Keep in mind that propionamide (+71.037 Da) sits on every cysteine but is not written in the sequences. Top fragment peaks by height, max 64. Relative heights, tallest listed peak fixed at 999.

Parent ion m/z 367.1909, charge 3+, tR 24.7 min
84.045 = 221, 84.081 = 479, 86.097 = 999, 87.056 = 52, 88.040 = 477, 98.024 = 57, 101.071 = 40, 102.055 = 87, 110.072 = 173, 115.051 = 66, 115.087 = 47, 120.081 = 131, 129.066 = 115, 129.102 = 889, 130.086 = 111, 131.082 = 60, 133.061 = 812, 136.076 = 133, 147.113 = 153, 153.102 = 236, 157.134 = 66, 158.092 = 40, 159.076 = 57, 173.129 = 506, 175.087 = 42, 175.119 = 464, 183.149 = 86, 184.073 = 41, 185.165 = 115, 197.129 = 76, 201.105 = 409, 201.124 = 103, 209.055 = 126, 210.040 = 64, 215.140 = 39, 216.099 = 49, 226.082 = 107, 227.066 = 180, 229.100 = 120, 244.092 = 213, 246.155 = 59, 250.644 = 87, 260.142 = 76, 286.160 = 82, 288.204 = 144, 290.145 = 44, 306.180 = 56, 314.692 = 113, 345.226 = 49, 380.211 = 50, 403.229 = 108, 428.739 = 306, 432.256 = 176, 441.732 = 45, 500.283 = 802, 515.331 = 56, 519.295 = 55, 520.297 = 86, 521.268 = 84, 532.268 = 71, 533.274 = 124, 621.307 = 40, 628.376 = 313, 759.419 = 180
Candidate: DQPMKPLDR, almost certain
Theoretical neutral mass: 1098.5492 Da
Marked peaks:
84.045  imm(Q-NH3)
84.081  imm(K-NH3)
86.097  imm(L/I)
88.040  a1
101.071  imm(Q)
158.092  y1-NH3
175.119  y1
201.105  int(PM-CO)
216.099  a2
226.082  b2-H2O
227.066  b2-NH3
229.100  int(PM)
244.092  b2
250.644  y4++
260.142  int(MK)
286.160  y7+++
290.145  y2
306.180  y5-NH3++
314.692  y5++
380.211  y6++
403.229  y3
428.739  y7++
500.283  y4
628.376  y5
759.419  y6

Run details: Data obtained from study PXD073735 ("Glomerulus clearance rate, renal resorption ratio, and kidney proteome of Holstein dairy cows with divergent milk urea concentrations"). Biological source: Bos taurus. The sample: strain: German Holstein; material: kidney cortex and medulla; medium: total mixed ration, 15% crude protein. Proteins were cut into peptides with trypsin. Spectra were acquired on Q Exactive HF.